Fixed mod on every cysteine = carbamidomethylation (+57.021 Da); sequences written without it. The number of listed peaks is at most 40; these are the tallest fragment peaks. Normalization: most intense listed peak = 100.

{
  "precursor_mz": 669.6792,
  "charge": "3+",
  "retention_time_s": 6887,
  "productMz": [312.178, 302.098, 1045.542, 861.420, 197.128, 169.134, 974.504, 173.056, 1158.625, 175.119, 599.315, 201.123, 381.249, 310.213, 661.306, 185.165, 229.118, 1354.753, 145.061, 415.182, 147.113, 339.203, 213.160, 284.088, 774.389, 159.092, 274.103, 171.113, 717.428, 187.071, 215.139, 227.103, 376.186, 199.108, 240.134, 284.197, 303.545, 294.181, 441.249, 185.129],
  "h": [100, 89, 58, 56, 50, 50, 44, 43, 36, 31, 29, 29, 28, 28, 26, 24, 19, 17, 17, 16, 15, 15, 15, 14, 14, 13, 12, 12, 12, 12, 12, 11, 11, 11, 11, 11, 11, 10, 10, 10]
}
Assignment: no confident match
Neutral mass: 2006.016 Da

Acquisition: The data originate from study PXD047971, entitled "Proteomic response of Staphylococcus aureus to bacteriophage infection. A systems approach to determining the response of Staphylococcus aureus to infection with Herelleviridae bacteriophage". Organism(s): Staphylococcus aureus. The sample: strain: SA191REV (sequence type 239); material: cells; medium: LB. Digestion: trypsin. Recorded on Q Exactive HF.